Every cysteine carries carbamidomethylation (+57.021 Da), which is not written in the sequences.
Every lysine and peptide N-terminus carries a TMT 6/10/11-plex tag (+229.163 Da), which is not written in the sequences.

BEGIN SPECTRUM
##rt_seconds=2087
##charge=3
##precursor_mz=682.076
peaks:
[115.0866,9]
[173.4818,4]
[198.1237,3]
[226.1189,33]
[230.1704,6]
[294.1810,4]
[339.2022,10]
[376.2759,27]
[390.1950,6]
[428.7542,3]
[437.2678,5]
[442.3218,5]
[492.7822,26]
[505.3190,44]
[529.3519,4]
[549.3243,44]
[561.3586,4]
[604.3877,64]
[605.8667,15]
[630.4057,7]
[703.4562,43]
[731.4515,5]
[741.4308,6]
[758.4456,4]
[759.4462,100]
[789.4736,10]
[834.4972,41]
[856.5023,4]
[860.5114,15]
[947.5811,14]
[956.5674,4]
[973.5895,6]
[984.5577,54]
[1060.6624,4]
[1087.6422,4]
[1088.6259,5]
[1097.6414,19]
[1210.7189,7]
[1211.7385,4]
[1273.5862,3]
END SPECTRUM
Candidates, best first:
  LVSTEPQLLMVVEK	firm
PTMs: only the fixed ones
Molecular formula: C87[13C]8H164N18[15N]2O26S
Calculated monoisotopic mass: 2043.2055 Da
Intensity explained: 75%
Backbone bonds with an ion: 12 of 13
Interpreted peaks: 198.1237 -> int PQ-CO; 226.1189 -> int PQ; 230.1704 -> cleaved tag; 294.1810 -> y3-NH3 2+; 339.2022 -> int PQL; 376.2759 -> y1; 442.3218 -> b2; 505.3190 -> y2; 529.3519 -> b3; 604.3877 -> y3; 630.4057 -> b4; 703.4562 -> y4; 731.4515 -> a5; 741.4308 -> b5-H2O; 759.4462 -> b5; 834.4972 -> y5; 856.5023 -> b6; 947.5811 -> y6; 956.5674 -> a7; 984.5577 -> b7; 1060.6624 -> y7; 1097.6414 -> b8; 1210.7189 -> b9

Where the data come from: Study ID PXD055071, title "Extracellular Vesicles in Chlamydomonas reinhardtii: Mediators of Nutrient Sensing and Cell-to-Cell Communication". organism=Chlamydomonas reinhardtii. Sample conditions: material: extracellular vesicles from culture medium. The proteins had been digested by trypsin. For these measurements the instrument was Orbitrap Fusion and fragmentation was done by HCD.